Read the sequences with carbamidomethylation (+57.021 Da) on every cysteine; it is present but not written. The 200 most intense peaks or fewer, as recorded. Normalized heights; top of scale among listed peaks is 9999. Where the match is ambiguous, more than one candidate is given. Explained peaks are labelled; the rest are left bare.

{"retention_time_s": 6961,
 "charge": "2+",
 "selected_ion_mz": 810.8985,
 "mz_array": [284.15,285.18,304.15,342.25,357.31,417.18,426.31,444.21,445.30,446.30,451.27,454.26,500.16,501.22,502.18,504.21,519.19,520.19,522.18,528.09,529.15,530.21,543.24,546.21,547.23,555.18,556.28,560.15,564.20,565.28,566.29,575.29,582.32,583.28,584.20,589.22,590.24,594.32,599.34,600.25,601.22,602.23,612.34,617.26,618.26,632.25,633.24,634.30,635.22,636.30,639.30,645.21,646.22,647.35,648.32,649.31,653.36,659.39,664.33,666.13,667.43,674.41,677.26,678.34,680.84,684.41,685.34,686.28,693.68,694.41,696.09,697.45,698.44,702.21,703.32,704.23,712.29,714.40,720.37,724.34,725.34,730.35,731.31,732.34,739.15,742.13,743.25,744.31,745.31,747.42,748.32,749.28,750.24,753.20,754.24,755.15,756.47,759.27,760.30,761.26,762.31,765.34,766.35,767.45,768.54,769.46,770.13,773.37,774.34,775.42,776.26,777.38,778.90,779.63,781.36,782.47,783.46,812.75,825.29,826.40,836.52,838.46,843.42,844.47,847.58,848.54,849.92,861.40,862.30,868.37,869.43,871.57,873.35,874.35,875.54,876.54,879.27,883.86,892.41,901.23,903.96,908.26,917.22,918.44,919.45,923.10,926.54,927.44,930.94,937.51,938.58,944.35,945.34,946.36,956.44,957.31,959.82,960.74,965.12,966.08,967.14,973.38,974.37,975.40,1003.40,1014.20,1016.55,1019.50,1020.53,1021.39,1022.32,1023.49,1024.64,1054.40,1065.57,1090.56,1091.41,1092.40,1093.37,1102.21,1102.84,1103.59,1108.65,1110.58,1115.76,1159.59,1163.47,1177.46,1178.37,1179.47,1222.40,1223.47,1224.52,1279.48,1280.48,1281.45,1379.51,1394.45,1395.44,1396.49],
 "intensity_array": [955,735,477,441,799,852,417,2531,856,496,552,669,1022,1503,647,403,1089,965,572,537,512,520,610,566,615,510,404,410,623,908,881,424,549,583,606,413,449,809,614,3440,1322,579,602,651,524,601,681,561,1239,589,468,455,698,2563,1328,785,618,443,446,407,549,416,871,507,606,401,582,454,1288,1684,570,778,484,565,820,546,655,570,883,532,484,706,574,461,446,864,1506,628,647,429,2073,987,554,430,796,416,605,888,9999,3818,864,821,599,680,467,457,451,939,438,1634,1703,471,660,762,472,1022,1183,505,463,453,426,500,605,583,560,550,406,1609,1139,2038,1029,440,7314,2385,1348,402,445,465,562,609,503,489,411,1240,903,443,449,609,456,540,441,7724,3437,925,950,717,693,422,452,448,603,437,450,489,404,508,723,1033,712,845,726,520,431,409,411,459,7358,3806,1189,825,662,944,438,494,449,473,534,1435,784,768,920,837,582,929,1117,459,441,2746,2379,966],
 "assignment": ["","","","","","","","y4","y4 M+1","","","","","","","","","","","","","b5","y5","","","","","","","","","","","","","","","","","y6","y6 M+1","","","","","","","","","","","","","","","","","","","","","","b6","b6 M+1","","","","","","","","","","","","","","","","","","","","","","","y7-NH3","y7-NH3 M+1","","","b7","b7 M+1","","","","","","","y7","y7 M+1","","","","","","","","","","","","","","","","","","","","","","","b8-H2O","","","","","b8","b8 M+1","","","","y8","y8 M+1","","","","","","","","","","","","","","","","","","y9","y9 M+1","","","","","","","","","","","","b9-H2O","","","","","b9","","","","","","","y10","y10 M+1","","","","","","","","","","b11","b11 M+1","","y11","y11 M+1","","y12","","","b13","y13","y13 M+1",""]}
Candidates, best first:
* ILDGMFAICGVSDSK[Label:13C(6)15N(2)]	confident
Modified residues: a heavy SILAC label on K15; Monoisotopic mass: 1619.7779 Da; Mass error: +2.8 ppm; Neutral mass: 1619.782 Da; Order not fixed by the main ion series: S12-D13, S14-K15

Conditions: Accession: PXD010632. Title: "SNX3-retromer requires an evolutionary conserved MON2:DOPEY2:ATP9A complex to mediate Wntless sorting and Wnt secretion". The material is from Homo sapiens. Sample conditions: strain: RPE-1; material: cell lysate; extract: GFP nanotrap immunoprecipitation; silac channels: GFP (light), GFP-SNX3 (medium), GFP-SNX12 (heavy). The peptides come from proteins digested with trypsin. Instrument = LTQ Orbitrap Velos; fragmentation = CID. MS2 resolution: low (0.5 m/z tolerance).